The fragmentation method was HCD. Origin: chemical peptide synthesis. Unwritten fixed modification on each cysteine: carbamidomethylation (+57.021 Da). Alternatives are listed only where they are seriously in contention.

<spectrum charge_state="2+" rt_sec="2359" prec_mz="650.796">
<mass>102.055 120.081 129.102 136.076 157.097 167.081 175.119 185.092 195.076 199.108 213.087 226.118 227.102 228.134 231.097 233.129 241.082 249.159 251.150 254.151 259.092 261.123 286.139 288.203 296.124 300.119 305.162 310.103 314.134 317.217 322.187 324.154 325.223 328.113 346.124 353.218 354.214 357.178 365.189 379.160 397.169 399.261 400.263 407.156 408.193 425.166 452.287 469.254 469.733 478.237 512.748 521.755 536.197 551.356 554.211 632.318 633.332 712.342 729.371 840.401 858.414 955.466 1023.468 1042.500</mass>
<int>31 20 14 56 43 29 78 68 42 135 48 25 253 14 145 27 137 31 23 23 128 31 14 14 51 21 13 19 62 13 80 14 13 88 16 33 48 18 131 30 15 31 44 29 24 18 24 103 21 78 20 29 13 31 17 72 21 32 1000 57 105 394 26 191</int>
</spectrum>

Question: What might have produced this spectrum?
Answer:
* EESPEPYFFR, 0.99

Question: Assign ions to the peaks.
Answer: [(729.371, "y5"), (955.466, "y7"), (227.102, "internal-PE"), (1042.500, "y8"), (231.097, "a2"), (241.082, "b2-H2O"), (199.108, "internal-PE-CO"), (365.189, "y5++"), (259.092, "b2"), (858.414, "y6"), (469.254, "y3"), (328.113, "b3-H2O"), (322.187, "y2"), (175.119, "y1"), (478.237, "y7++"), (632.318, "y4"), (185.092, "internal-SP"), (314.134, "internal-ESP"), (840.401, "y6-H2O"), (136.076, "immonium Y"), (296.124, "internal-ESP-H2O"), (157.097, "internal-SP-CO"), (712.342, "y5-NH3"), (261.123, "internal-PY"), (102.055, "a1"), (167.081, "internal-SP-H2O"), (521.755, "y8++"), (233.129, "internal-PY-CO"), (408.193, "internal-PYF"), (120.081, "immonium F"), (512.748, "y8-H2O++"), (425.166, "b4-H2O"), (554.211, "b5-H2O"), (346.124, "b3"), (324.154, "internal-PEP"), (305.162, "y2-NH3")]

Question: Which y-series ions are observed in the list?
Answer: y1, y2, y3, y4, y5, y6, y7 and y8.

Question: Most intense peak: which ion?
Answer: m/z: 729.371 | Ion: y5 | Description: the last 5 residues (PYFFR), charge 1+